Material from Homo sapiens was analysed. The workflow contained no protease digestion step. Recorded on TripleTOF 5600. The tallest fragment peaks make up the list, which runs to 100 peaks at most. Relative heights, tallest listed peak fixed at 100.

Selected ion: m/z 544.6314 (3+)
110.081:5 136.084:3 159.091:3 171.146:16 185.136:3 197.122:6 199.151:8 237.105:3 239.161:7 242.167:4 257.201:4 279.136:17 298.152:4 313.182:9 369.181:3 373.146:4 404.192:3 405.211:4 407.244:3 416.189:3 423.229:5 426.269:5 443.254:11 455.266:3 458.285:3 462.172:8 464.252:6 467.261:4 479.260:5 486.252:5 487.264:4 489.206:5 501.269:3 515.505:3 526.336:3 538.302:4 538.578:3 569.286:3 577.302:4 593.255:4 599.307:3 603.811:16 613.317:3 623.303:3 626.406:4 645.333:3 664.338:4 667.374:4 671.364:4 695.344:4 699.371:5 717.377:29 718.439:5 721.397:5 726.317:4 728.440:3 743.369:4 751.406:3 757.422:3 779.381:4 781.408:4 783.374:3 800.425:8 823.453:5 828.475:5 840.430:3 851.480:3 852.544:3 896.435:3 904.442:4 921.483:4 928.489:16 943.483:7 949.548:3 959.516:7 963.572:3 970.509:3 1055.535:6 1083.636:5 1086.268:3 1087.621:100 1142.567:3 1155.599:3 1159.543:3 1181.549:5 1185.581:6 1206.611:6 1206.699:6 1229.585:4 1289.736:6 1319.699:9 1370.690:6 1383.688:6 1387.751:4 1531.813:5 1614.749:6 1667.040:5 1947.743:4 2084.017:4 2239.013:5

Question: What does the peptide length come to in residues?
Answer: 15 residues in total.

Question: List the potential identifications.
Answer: VVNIGAEDLKEGKPY
Confidence in the match: 0.99
Competing matches: none in contention

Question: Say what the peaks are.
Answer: 171.146 = a2, 199.151 = b2, 279.136 = y2, 313.182 = b3, 407.244 = y3, 426.269 = b4, 464.252 = y4, 603.811 = y11++, 613.317 = b12++, 717.377 = y13++, 721.397 = y6, 1206.611 = y11, 1319.699 = y12

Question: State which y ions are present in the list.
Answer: y2, y3, y4, y6, y11, y12 and y13.